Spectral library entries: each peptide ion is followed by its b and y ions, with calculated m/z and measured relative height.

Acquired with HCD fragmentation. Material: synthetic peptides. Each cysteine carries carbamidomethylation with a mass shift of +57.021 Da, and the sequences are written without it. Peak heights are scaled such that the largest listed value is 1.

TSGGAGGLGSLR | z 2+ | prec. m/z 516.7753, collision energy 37
<pre>
{659.383, 1.000} [y7],
{844.464, 0.850} [y10],
{432.257, 0.500} [y4],
{189.087, 0.300} [b2],
{787.442, 0.300} [y9],
{602.362, 0.290} [y6],
{730.421, 0.240} [y8],
{175.119, 0.210} [y1],
{545.341, 0.140} [y5],
{931.496, 0.130} [y11],
{303.130, 0.060} [b4],
{375.235, 0.060} [y3],
{288.203, 0.050} [y2],
{246.108, 0.020} [b3],
{374.167, 0.020} [b5]
</pre>

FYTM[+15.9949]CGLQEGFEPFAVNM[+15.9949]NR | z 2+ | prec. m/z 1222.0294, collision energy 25
<pre>
{964.467, 1.000} [y8],
{550.240, 0.500} [y4],
{1297.599, 0.440} [y11],
{1093.510, 0.350} [y9],
{1479.592, 0.290} [b12],
{1426.642, 0.280} [y12],
{720.346, 0.240} [y6],
{1554.701, 0.230} [y13],
{649.309, 0.200} [y5],
{1066.964, 0.200} [y18 2+],
{1146.459, 0.190} [b9],
{1350.549, 0.130} [b11],
{889.358, 0.120} [b7],
{1017.417, 0.120} [b8],
{1240.578, 0.100} [y10],
{1016.440, 0.080} [y17 2+],
{1724.806, 0.080} [y15],
{1893.819, 0.070} [b16],
{175.119, 0.060} [y1],
{436.197, 0.060} [y3],
{1203.481, 0.060} [b10],
{1884.837, 0.060} [y16],
{289.162, 0.050} [y2],
{559.222, 0.050} [b4],
{719.253, 0.040} [b5],
{776.274, 0.040} [b6],
{1667.785, 0.040} [y14],
{1723.713, 0.040} [b14],
{412.187, 0.020} [b3],
{867.414, 0.020} [y7],
{942.922, 0.020} [y16 2+],
{1794.750, 0.020} [b15]
</pre>

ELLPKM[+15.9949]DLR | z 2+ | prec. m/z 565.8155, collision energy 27
<pre>
{775.413, 1.000} [y6],
{388.210, 0.830} [y6 2+],
{243.134, 0.650} [b2],
{444.752, 0.430} [y7 2+],
{288.203, 0.240} [y2],
{356.218, 0.210} [b3],
{501.294, 0.120} [y8 2+],
{888.497, 0.110} [y7],
{843.428, 0.090} [b7],
{550.265, 0.060} [y4],
{175.119, 0.050} [y1],
{678.360, 0.050} [y5],
{339.684, 0.020} [y5 2+],
{403.230, 0.020} [y3]
</pre>

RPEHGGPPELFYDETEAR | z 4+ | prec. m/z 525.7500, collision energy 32
<pre>
{479.230, 1.000} [b9 2+],
{535.773, 0.750} [b10 2+],
{720.316, 0.390} [y6],
{883.379, 0.240} [y7],
{605.289, 0.200} [y5],
{476.246, 0.190} [y4],
{366.183, 0.160} [b7 2+],
{609.307, 0.150} [b11 2+],
{634.306, 0.150} [b6],
{246.156, 0.110} [y2],
{375.199, 0.070} [y3],
{957.454, 0.070} [b9],
{317.656, 0.060} [b6 2+],
{414.709, 0.050} [b8 2+],
{1070.538, 0.050} [b10],
{175.119, 0.040} [y1],
{520.263, 0.040} [b4],
{748.352, 0.040} [b13 2+],
{1030.448, 0.040} [y8],
{383.204, 0.030} [b3],
{731.358, 0.030} [b7],
{254.161, 0.020} [b2],
{442.193, 0.020} [y7 2+],
{577.284, 0.020} [b5],
{690.838, 0.020} [b12 2+],
{1217.606, 0.010} [b11]
</pre>

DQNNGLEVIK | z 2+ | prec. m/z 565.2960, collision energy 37
<pre>
{147.113, 1.000} [y1],
{244.093, 0.540} [b2],
{260.197, 0.510} [y2],
{886.499, 0.360} [y8],
{488.308, 0.310} [y4],
{658.413, 0.280} [y6],
{359.265, 0.270} [y3],
{772.456, 0.220} [y7],
{601.392, 0.090} [y5],
{358.136, 0.030} [b3]
</pre>

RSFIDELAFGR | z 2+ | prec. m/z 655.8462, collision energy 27
<pre>
{692.373, 1.000} [y6],
{619.320, 0.990} [b5],
{1154.584, 0.260} [y10],
{563.330, 0.250} [y5],
{748.362, 0.210} [b6],
{932.484, 0.210} [b8],
{175.119, 0.150} [y1],
{861.446, 0.100} [b7],
{1136.573, 0.100} [b10],
{807.400, 0.070} [y7],
{504.293, 0.050} [b4],
{1067.552, 0.050} [y9],
{232.140, 0.040} [y2],
{450.246, 0.040} [y4],
{379.209, 0.020} [y3],
{431.227, 0.020} [b7 2+],
{466.745, 0.020} [b8 2+],
{920.484, 0.020} [y8],
{244.140, 0.010} [b2],
{391.209, 0.010} [b3]
</pre>